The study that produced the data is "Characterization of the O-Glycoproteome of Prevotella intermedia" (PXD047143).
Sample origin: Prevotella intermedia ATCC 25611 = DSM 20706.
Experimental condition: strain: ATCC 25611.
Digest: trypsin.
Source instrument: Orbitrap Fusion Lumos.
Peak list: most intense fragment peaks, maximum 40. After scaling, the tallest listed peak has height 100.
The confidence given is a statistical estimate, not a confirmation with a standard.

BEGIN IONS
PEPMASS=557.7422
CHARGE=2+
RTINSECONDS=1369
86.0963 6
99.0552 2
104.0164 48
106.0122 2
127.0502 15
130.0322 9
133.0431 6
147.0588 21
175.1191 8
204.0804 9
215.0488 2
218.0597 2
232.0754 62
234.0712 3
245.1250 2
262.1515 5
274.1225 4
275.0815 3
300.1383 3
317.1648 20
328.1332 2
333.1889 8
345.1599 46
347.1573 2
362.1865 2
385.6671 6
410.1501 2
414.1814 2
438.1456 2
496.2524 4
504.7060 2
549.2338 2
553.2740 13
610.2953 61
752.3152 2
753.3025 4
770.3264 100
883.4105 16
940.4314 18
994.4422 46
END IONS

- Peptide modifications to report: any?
  Yes. To report: propionamide on C1 and carbamidomethylation on C4.

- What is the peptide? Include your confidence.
  1. C[Propionamide]GIC[Carbamidomethyl]GGYASR 90%

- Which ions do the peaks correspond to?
  - L/I immonium, 86.0963
- C(cam) immonium, 133.0431
- a(1), 147.0588
- y(1), 175.1191
- a(2), 204.0804
- int C[Carbamidomethyl]G, 218.0597
- b(2), 232.0754
- y(2)-NH3, 245.1250
- y(2), 262.1515
- int IC[Carbamidomethyl], 274.1225
- int C[Carbamidomethyl]GG, 275.0815
- a(3), 317.1648
- y(3), 333.1889
- b(3), 345.1599
- y(7) 2+, 385.6671
- int C[Carbamidomethyl]GGY, 438.1456
- y(4), 496.2524
- prec-NH3 2+, 549.2338
- y(5), 553.2740
- y(6), 610.2953
- y(7)-H2O, 752.3152
- y(7)-NH3, 753.3025
- y(7), 770.3264
- y(8), 883.4105
- y(9), 940.4314

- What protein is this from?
  Uncharacterized protein (CTI18_03810, A0A2G8IAH0), residues 178 to 187 (shared; other genes: 11).

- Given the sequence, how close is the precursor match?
  Calc. m/z 557.7421, error +0.3 ppm.